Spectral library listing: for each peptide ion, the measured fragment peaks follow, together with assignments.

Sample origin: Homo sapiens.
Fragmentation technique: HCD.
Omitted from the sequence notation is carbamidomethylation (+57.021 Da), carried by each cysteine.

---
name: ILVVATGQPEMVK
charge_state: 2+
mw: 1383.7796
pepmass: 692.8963
peak_list:
- {mz: 101.072, intensity: 0.05, ann: "Imm-Q"}
- {mz: 102.056, intensity: 0.12, ann: "Imm-E"}
- {mz: 110.072, intensity: 0.10}
- {mz: 113.108, intensity: 0.38}
- {mz: 117.115, intensity: 0.44}
- {mz: 120.081, intensity: 0.14}
- {mz: 121.122, intensity: 0.29}
- {mz: 129.103, intensity: 0.16, ann: "y1-H2O"}
- {mz: 130.087, intensity: 0.06, ann: "y1-NH3"}
- {mz: 136.076, intensity: 0.11}
- {mz: 141.102, intensity: 0.05}
- {mz: 147.114, intensity: 0.10, ann: "y1"}
- {mz: 171.113, intensity: 0.05, ann: "internal-VA"}
- {mz: 171.149, intensity: 0.17}
- {mz: 175.120, intensity: 0.11}
- {mz: 185.165, intensity: 0.05, ann: "internal-LV-CO"}
- {mz: 199.147, intensity: 0.10}
- {mz: 199.181, intensity: 0.57, ann: "a2"}
- {mz: 201.124, intensity: 0.06}
- {mz: 201.184, intensity: 0.21}
- {mz: 205.191, intensity: 0.06}
- {mz: 213.160, intensity: 0.08, ann: "internal-LV"}
- {mz: 219.194, intensity: 0.15}
- {mz: 227.104, intensity: 0.08, ann: "internal-PE"}
- {mz: 227.176, intensity: 1.00, ann: "b2"}
- {mz: 281.223, intensity: 0.06}
- {mz: 312.228, intensity: 0.05, ann: "internal-LVV"}
- {mz: 326.245, intensity: 0.31, ann: "b3"}
- {mz: 358.137, intensity: 0.11}
- {mz: 377.223, intensity: 0.08, ann: "y3"}
- {mz: 457.209, intensity: 0.08}
- {mz: 548.369, intensity: 0.15}
- {mz: 603.318, intensity: 0.56, ann: "y5"}
- {mz: 763.925, intensity: 0.06}
- {mz: 788.399, intensity: 0.18, ann: "y7"}
- {mz: 885.514, intensity: 0.13}
- {mz: 889.448, intensity: 0.23, ann: "y8"}
- {mz: 960.483, intensity: 0.39, ann: "y9"}
- {mz: 1059.554, intensity: 0.27, ann: "y10"}
- {mz: 1158.615, intensity: 0.17, ann: "y11"}
Reliability: very high